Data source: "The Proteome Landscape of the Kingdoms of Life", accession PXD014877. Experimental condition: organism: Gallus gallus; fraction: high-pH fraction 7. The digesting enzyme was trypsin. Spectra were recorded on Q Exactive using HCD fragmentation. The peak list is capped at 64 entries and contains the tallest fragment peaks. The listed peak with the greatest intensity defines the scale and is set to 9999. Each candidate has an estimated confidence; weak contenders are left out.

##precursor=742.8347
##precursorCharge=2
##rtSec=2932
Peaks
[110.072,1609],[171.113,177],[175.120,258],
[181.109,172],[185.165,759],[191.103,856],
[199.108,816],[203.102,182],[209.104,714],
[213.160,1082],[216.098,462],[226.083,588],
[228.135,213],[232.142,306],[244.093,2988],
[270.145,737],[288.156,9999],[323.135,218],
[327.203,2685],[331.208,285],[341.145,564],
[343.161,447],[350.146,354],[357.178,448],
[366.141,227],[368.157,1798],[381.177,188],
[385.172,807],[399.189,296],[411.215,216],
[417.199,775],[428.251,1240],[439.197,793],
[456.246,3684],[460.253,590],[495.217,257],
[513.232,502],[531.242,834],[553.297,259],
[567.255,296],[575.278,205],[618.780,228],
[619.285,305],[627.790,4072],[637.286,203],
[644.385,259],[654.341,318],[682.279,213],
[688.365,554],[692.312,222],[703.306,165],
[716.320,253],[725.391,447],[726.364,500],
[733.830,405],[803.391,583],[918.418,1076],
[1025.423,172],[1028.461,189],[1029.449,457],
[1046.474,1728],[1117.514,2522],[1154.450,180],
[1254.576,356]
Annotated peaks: 175.120 = y1 | 232.142 = y2 | 331.208 = y3 | 460.253 = y4 | 575.278 = y5 | 688.365 = y6 | 803.391 = y7 | 918.418 = y8 | 1046.474 = y9 | 1117.514 = y10 | 1254.576 = y11 | 627.790 = y11++ | 692.312 = y12++ | 368.157 = b3 | 439.197 = b4 | 567.255 = b5 | 682.279 = b6 | 1025.423 = b9 | 1154.450 = b10 | 1028.461 = y9-H2O | 1029.449 = y9-NH3 | 618.780 = y11-H2O++ | 619.285 = y11-NH3++ | 350.146 = b3-H2O | 203.102 = a2 | 733.830 = precursor-H2O++ | 110.072 = imm. H
Plausible peptides:
  TEHAQDDLDEVGR, probability 0.99
Modified residues: none; Formula: C59H93N19O26; Monoisotopic mass: 1483.6539 Da; Measured neutral mass: 1483.655 Da